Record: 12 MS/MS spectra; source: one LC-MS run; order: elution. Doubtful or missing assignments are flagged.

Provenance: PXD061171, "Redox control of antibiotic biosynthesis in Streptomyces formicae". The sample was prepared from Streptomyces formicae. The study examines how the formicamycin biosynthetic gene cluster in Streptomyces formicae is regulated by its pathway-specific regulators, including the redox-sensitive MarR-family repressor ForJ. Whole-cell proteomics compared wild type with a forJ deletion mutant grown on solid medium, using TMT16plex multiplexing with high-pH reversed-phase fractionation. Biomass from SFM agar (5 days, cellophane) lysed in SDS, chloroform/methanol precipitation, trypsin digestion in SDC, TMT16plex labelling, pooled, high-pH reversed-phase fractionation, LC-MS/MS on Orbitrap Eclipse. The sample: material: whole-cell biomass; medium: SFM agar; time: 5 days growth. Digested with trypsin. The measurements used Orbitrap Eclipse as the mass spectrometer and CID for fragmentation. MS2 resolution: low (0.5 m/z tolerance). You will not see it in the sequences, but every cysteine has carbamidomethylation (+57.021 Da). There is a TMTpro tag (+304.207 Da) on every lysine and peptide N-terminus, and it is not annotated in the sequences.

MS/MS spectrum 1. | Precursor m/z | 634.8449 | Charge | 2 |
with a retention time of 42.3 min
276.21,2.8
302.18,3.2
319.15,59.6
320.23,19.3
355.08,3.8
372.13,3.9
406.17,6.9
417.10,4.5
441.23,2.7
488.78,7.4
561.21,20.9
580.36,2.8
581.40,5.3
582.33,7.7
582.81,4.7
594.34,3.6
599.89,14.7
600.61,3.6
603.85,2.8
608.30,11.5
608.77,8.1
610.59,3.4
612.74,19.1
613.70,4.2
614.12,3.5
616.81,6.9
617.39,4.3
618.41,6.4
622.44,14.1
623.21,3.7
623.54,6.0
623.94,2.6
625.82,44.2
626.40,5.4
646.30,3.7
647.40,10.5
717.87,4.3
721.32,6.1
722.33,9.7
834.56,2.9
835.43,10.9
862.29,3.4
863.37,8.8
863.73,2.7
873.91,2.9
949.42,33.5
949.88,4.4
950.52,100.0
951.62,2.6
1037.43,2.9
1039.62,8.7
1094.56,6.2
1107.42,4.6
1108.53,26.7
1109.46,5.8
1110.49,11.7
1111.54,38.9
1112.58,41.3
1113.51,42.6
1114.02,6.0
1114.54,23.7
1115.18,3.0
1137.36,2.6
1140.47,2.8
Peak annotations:
- 319.15: y_3
- 646.30: y_6
- 862.29: y_8
- 406.17: b_1
- 622.44: b_3
- 721.32: b_4
- 834.56: b_5
- 949.42: b_6
- 302.18: y_3-NH3
- 417.10: y_4-NH3
- 594.34: a_3
Sequence: TSEVIDSGR picked at isotope +1
Confidence: strong, 95%
Lower-ranked matches: none

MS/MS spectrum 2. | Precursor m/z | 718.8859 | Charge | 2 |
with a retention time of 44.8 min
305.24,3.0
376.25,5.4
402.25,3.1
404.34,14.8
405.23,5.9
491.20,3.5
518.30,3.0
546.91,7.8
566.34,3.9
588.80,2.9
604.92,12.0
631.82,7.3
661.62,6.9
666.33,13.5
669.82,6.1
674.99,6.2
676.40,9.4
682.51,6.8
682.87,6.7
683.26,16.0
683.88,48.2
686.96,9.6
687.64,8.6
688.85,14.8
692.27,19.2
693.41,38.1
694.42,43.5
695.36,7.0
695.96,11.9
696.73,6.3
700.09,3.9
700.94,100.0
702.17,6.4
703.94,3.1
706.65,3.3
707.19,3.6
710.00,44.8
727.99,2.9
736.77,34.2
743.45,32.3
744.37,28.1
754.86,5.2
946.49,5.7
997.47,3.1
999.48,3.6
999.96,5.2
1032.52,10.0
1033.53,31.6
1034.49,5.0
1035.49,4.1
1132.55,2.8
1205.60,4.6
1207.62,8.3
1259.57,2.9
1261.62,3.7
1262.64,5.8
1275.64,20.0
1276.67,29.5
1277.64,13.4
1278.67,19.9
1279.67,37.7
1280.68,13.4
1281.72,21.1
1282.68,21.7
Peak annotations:
- 402.25: y_4
- 693.41: y_6
- 1032.52: y_9
- 404.34: b_1
- 491.20: b_2
- 743.45: b_4
- 1261.62: b_9
- 676.40: y_6-NH3
- 376.25: a_1
Sequence: VSHDQYGLGR picked at isotope +1
Confidence: weak, 50%
Lower-ranked matches: none

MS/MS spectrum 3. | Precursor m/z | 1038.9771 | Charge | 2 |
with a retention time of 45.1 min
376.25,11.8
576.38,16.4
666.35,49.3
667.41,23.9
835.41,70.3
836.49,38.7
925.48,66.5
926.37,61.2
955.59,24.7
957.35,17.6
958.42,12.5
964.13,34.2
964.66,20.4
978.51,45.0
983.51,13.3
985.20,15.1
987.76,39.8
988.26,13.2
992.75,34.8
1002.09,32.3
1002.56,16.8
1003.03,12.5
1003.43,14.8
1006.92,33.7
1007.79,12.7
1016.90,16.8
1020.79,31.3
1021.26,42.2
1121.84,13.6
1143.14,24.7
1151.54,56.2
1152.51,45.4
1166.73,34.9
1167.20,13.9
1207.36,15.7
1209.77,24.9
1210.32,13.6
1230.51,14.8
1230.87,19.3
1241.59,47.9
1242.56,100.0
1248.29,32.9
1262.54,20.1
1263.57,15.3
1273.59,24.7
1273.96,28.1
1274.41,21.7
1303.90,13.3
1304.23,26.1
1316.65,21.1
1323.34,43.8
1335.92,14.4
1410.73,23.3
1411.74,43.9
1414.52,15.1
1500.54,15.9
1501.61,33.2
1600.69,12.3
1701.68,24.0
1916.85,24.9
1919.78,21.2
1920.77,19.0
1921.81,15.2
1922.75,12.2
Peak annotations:
- 666.35: y_5
- 925.48: y_8
- 1241.59: y_12
- 1500.54: y_15
- 376.25: b_1
- 576.38: b_3
- 835.41: b_6
- 1151.54: b_10
- 1410.73: b_13
- 667.41: y_5 iso1
- 836.49: b_6 iso1
- 1152.51: b_10 iso1
Sequence: ATVSGDGSGDGSDSEFQR picked at isotope +1
Confidence: moderate, 80%
Lower-ranked matches: none

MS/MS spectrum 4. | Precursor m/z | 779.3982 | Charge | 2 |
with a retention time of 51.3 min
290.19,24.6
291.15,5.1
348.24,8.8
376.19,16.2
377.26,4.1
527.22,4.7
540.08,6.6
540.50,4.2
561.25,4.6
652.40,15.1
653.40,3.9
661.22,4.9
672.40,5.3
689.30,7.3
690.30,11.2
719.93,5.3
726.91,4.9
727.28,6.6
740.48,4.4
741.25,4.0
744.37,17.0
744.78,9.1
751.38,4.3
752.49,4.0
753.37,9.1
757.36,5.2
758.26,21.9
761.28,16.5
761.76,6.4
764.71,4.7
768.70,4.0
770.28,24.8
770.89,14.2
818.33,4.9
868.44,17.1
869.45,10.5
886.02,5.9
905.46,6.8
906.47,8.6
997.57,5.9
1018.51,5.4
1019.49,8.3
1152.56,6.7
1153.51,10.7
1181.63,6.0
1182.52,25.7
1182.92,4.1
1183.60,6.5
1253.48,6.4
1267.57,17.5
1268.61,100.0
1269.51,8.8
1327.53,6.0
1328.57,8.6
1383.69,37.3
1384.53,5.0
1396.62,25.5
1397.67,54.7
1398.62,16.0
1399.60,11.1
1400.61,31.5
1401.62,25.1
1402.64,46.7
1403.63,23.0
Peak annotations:
- 290.19: y_2
- 561.25: y_5
- 689.30: y_6
- 818.33: y_7
- 905.46: y_8
- 1018.51: y_9
- 1181.63: y_10
- 376.19: b_1
- 652.40: b_3
- 868.44: b_5
- 1152.56: b_8
- 1267.57: b_9
- 348.24: a_1
- 377.26: b_1 iso1
- 653.40: b_3 iso1
- 869.45: b_5 iso1
Sequence: AYLSEQGVDDR picked at isotope +1
Confidence: very strong, 98%
Lower-ranked matches: none

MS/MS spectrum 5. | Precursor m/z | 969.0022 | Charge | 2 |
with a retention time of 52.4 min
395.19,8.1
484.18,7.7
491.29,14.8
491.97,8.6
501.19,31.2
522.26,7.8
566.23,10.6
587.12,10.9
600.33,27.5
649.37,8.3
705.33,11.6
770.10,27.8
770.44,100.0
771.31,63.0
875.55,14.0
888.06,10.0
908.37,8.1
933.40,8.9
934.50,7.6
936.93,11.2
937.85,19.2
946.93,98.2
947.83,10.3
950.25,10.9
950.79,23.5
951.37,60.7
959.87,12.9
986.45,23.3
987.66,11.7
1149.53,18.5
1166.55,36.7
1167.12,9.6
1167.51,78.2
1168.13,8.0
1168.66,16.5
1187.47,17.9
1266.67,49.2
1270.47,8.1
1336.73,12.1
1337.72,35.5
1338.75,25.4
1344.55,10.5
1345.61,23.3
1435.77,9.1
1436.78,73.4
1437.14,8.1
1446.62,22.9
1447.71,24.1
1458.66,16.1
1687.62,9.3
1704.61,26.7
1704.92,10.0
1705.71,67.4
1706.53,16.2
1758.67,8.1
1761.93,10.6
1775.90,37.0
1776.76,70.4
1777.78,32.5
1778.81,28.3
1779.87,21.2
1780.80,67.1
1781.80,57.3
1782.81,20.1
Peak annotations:
- 501.19: y_5
- 600.33: y_6
- 770.44: y_8
- 986.45: y_10
- 1344.55: y_14
- 491.29: b_2
- 649.37: b_4
- 950.25: b_7
- 1166.55: b_9
- 1336.73: b_11
- 1435.77: b_12
- 1704.61: b_15
- 1761.93: b_16
- 484.18: y_5-NH3
- 771.31: y_8 iso1
Sequence: GETGTTVTDVAVGPDGR picked at isotope +1
Confidence: very strong, 99%
Lower-ranked matches: none

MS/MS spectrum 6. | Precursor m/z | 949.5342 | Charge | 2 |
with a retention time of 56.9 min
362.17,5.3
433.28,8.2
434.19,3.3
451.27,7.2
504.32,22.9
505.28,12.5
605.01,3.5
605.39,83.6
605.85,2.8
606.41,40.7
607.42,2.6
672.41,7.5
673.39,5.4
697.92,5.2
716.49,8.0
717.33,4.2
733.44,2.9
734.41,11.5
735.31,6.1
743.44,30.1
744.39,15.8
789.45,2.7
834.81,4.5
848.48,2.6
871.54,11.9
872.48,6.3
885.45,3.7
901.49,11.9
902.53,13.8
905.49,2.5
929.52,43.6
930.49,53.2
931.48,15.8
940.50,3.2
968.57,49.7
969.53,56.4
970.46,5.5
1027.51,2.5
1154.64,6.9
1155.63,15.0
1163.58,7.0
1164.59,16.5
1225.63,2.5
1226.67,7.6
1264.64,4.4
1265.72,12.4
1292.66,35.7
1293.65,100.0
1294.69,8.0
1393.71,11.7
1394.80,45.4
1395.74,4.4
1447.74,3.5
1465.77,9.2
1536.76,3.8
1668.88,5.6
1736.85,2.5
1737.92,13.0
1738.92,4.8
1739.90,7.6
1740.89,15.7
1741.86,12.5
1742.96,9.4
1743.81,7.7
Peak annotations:
- 451.27: y_1
- 605.39: y_3
- 734.41: y_4
- 871.54: y_5
- 968.57: y_6
- 1154.64: y_7
- 1225.63: y_8
- 1393.71: y_10
- 362.17: b_1
- 433.28: b_2
- 504.32: b_3
- 672.41: b_5
- 743.44: b_6
- 929.52: b_7
- 1163.58: b_9
- 1292.66: b_10
- 716.49: y_4-H2O
- 1447.74: y_11-NH3
- 901.49: a_7
- 1264.64: a_10
- 434.19: b_2 iso1
- 735.31: y_4 iso1
- 744.39: b_6 iso1
- 872.48: y_5 iso1
Sequence: GAAPAAWPHEPGK picked at isotope +1
Confidence: very strong, 99%
Lower-ranked matches: none

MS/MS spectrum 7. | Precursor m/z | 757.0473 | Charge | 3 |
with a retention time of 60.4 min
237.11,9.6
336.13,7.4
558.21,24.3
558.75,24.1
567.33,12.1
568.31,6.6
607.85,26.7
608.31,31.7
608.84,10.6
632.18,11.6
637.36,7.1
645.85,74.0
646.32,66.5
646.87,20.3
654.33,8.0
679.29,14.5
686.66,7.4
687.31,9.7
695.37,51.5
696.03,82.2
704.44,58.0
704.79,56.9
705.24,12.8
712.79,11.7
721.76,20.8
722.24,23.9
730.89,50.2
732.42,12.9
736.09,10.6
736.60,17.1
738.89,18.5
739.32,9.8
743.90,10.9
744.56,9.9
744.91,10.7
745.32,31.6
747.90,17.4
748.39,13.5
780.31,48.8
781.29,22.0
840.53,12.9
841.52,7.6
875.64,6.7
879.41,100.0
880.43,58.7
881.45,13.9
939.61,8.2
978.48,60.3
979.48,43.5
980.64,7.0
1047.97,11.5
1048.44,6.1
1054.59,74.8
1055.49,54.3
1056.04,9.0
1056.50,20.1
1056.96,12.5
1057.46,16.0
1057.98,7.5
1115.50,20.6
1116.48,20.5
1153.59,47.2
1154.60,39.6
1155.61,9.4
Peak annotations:
- 679.29: y_6
- 780.31: y_7
- 879.41: y_8
- 978.48: y_9
- 1115.50: y_10
- 558.21: y_10 2+
- 607.85: y_11 2+
- 567.33: b_2
- 654.33: b_3
- 840.53: b_5
- 939.61: b_6
- 1054.59: b_7
- 1153.59: b_8
- 645.85: b_9 2+
- 695.37: b_10 2+
- 745.32: b_11 2+
- 875.64: b_13 2+
- 1047.97: b_17 2+
- 736.09: b_11-H2O 2+
- 781.29: y_7 iso1
- 841.52: b_5 iso1
- 880.43: y_8 iso1
- 979.48: y_9 iso1
- 1055.49: b_7 iso1
- 1154.60: b_8 iso1
Sequence: YVSEGVDVHVVTCTGGER picked at isotope +1
Confidence: very strong, 99%
Lower-ranked matches: none

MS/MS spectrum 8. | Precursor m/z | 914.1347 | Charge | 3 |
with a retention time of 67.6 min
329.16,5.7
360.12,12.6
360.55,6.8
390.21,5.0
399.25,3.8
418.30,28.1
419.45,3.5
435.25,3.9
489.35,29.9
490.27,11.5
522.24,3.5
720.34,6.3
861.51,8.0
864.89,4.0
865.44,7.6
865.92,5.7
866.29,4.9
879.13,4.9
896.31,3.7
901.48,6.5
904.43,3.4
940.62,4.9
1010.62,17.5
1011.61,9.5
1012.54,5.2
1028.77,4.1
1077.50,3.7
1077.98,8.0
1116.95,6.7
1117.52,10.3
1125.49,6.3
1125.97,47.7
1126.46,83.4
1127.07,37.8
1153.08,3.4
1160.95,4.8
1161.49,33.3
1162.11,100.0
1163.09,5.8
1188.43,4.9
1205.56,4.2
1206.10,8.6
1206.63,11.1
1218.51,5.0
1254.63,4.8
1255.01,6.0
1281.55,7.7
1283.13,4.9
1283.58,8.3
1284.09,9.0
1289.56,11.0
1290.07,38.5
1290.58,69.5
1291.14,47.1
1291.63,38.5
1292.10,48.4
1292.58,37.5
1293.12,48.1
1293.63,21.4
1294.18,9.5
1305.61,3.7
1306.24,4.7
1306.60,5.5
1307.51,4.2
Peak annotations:
- 329.16: y_3
- 360.12: y_6 2+
- 1305.61: y_12
- 864.89: y_15 2+
- 1028.77: y_20 2+
- 1125.97: y_22 2+
- 1161.49: y_23 2+
- 418.30: b_1
- 489.35: b_2
- 1206.10: b_21 2+
- 1010.62: b_9 or b_18 2+
- 419.45: b_1 iso1
- 490.27: b_2 iso1
Sequence: IAPPGGAAAPYYTGPSEDFSRPGR picked at isotope +2
Confidence: strong, 90%
Lower-ranked matches: none

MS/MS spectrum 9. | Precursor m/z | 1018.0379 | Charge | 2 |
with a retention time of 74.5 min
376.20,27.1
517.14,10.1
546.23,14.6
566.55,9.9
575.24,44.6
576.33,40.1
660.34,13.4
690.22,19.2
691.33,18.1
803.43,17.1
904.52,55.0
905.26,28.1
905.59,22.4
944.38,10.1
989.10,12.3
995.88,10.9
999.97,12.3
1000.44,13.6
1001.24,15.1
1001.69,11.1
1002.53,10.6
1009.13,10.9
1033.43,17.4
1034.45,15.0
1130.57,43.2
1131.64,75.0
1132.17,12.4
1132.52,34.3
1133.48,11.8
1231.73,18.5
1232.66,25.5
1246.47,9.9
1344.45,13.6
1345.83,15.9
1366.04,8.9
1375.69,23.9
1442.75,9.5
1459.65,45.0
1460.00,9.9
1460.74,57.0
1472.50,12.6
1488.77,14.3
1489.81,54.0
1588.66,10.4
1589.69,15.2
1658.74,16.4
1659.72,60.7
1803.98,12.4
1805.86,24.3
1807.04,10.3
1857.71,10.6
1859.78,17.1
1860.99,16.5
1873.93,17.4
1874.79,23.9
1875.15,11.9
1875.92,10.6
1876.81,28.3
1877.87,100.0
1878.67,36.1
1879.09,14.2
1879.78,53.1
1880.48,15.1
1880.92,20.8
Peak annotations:
- 575.24: y_5
- 690.22: y_6
- 803.43: y_7
- 1130.57: y_10
- 1488.77: y_13
- 1658.74: y_15
- 376.20: b_1
- 546.23: b_3
- 660.34: b_4
- 904.52: b_6
- 1033.43: b_7
- 1231.73: b_9
- 1459.65: b_11
- 1588.66: b_12
- 1859.78: b_15
- 1442.75: b_11-NH3
Sequence: AGLNEDEVVLDESALR picked at isotope +1
Confidence: very strong, 99%
Lower-ranked matches: none

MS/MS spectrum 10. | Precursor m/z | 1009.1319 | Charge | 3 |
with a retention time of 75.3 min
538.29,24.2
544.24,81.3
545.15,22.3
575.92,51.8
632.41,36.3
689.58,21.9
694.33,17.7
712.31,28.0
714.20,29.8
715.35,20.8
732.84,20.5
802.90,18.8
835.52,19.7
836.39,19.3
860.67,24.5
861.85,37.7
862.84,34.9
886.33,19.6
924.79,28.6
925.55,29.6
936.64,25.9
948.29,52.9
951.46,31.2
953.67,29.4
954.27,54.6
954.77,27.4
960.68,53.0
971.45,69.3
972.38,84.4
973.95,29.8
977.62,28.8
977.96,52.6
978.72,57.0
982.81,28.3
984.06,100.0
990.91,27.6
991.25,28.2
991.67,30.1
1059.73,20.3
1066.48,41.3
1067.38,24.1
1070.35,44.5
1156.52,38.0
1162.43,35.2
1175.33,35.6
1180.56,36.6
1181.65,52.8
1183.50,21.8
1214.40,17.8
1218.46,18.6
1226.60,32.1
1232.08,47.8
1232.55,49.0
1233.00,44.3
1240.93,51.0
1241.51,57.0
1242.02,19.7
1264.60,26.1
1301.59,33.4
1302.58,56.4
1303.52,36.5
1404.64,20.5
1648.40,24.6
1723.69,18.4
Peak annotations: no assignments
Sequence: no confident match

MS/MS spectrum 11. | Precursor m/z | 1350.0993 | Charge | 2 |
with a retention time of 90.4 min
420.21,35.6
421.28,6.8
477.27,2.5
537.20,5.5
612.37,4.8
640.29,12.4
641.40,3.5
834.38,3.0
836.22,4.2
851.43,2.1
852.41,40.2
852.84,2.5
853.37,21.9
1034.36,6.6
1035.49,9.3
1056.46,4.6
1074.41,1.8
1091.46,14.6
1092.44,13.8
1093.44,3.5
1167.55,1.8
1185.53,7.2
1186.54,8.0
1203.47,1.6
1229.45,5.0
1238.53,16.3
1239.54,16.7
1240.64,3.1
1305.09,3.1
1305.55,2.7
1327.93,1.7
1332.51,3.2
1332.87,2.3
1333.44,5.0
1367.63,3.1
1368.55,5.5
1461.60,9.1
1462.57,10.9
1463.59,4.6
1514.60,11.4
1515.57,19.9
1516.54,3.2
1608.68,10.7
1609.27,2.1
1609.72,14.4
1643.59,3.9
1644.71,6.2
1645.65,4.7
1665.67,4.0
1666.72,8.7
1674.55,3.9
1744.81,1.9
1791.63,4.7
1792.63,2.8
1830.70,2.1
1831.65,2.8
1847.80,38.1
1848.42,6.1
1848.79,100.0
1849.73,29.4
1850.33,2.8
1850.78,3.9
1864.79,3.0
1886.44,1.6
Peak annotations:
- 537.20: y_4
- 836.22: y_7
- 1034.36: y_9
- 1091.46: y_10
- 1238.53: y_11
- 1367.63: y_12
- 1514.60: y_13
- 1643.59: y_14
- 1847.80: y_16
- 420.21: b_1
- 477.27: b_2
- 640.29: b_3
- 852.41: b_5
- 1056.46: b_7
- 1185.53: b_8
- 1332.51: b_9
- 1461.60: b_10
- 1608.68: b_11
- 1665.67: b_12
- 1074.41: y_10-NH3
- 1830.70: y_16-NH3
- 834.38: b_5-H2O
- 1167.55: b_8-H2O
- 1744.81: b_13-H2O
- 612.37: a_3
- 421.28: b_1 iso1
- 641.40: b_3 iso1
- 1831.65: y_16-NH3 iso1
Sequence: N(+0.98)GYPDGFEFEFGPTGLESCDR
Confidence: very strong, 98%
Lower-ranked matches: none

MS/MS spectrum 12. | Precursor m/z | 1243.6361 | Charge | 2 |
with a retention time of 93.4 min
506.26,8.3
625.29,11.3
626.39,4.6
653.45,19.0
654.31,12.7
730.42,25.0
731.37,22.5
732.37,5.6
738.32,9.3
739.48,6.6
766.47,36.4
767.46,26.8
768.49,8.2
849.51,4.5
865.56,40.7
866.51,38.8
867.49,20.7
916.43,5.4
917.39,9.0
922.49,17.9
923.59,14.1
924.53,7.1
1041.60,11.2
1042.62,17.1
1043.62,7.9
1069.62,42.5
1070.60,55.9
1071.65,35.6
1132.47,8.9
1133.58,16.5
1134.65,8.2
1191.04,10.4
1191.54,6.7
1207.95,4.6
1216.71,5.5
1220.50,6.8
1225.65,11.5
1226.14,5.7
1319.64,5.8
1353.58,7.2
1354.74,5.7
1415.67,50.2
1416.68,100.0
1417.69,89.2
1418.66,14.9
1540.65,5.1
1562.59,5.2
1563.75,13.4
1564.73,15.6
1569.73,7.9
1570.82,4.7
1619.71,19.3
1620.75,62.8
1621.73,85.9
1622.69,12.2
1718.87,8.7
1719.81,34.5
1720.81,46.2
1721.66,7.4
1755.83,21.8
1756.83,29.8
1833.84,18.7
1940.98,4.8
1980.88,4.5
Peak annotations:
- 730.42: y_6
- 1132.47: y_10
- 1415.67: y_13
- 1619.71: y_15
- 1718.87: y_16
- 506.26: b_2
- 653.45: b_3
- 766.47: b_4
- 865.56: b_5
- 922.49: b_6
- 1069.62: b_7
- 1621.73: b_13-H2O
- 625.29: a_3
- 1041.60: a_7
- 1622.69: b_13-H2O iso1
Sequence: SNFIVGFPGESEADLAELER picked at isotope +2
Confidence: moderate, 75%
Lower-ranked matches: SN(+0.98)FIVGFPGESEADLAELER picked at isotope +1 - very weak, 15%
A deamidated peptide is hard to tell from a heavier isotope of the unmodified one.